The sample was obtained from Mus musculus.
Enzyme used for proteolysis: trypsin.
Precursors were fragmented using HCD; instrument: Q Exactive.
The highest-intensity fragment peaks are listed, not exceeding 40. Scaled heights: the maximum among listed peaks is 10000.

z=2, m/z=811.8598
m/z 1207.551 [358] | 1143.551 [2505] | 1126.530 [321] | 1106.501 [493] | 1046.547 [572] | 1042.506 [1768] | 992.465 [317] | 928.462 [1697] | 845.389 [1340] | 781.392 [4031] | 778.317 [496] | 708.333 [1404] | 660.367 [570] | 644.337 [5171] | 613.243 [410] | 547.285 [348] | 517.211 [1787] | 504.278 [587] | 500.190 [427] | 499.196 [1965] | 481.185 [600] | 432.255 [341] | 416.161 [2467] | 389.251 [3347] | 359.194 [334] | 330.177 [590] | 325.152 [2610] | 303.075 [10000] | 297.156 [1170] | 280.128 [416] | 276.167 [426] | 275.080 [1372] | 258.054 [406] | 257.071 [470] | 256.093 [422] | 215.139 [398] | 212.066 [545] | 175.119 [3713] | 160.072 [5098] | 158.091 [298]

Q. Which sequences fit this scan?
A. (fo)-NC(cam)LTNFHGM(ox)DLTR
ID confidence: 85%

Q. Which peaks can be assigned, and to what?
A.
y1-NH3: 158.091
y1: 175.119
int(LT): 215.139
a2: 275.080
y2: 276.167
b2: 303.075
y3: 389.251
b3: 416.161
b4-H2O: 499.196
y4: 504.278
b4: 517.211
b5-H2O: 613.243
y6-CH4SO: 644.337
y6: 708.333
b6: 778.317
y7-CH4SO: 781.392
y7: 845.389
y8-CH4SO: 928.462
y8: 992.465
y9-CH4SO: 1042.506
y9: 1106.501
y10-CH4SO: 1143.551
y10: 1207.551

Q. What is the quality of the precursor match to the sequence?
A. Against the calculated m/z of 811.8561, the error is +4.5 ppm.

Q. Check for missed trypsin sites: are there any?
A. No, none.

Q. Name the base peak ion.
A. Identity of m/z 303.075: b2 - the first 2 residues (NC), charge 1+.